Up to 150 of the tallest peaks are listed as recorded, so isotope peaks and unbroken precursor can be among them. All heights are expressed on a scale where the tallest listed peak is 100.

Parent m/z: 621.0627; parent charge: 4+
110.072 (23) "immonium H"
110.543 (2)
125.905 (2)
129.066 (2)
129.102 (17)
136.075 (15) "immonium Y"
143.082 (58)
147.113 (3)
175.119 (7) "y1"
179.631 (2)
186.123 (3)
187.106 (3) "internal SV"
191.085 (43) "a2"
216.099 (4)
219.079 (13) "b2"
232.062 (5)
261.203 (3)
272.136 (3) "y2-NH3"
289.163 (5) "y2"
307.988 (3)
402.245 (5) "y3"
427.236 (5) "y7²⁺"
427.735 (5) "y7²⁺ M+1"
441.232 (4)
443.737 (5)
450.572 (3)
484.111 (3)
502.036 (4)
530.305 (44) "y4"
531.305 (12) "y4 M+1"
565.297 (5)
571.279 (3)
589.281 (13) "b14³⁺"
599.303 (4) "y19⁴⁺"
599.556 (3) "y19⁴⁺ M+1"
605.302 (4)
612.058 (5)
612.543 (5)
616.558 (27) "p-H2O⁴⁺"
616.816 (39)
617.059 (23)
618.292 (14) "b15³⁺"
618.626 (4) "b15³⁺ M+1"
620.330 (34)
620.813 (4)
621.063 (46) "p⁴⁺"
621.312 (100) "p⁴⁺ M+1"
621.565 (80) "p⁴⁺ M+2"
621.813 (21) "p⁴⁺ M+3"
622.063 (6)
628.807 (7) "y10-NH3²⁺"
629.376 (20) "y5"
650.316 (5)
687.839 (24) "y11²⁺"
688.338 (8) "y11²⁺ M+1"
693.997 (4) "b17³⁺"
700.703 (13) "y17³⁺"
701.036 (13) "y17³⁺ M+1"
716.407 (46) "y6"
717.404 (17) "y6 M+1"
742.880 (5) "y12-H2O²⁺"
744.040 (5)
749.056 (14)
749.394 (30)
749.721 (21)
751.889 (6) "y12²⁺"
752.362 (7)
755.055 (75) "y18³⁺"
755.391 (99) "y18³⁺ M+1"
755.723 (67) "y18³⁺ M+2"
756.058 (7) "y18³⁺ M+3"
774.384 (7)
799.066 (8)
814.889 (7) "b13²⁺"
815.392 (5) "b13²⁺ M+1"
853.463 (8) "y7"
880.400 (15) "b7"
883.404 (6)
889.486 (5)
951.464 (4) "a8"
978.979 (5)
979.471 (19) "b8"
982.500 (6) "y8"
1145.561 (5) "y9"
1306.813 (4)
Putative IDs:
1. SMYVRDQVKTQYEHSVQINR | 99%
Mods: none
Chemical formula: C106H169N33O34S
Calculated mass: 2480.2230 Da
Intensity explained: 73%
Cleavages seen: 15 of 19

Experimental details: The biological material was derived from Homo sapiens. The protein sample was treated with trypsin for digestion. The method of fragmentation was HCD.